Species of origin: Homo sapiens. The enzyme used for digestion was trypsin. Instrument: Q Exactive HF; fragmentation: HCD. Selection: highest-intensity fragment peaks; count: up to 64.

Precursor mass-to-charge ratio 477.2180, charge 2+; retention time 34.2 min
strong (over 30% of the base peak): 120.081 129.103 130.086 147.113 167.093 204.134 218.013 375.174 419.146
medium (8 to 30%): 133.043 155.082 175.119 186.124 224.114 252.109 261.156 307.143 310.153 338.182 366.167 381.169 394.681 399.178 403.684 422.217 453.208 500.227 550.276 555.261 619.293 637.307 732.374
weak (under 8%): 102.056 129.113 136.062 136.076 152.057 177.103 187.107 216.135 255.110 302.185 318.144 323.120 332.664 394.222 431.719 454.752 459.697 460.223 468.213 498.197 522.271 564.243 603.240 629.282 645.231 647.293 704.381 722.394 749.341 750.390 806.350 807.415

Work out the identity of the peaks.
147.113: y(1), 307.143: y(2), 555.261: y(4), 749.341: y(5), 375.174: y(5)++, 403.684: y(6)++, 399.178: b(3), 500.227: b(4), 647.293: b(5), 129.103: y(1)-H2O, 130.086: y(1)-NH3, 366.167: y(5)-H2O++, 394.681: y(6)-H2O++, 381.169: b(3)-H2O, 629.282: b(5)-H2O, 177.103: a(2), 468.213: prec-H2O++, 120.081: immonium F, 133.043: immonium C(cam)

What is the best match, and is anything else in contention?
{"FGH(cam)TFC(cam)K": "90%"}

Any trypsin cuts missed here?
There are none.

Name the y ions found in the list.
y1, y2, y4, y5 and y6.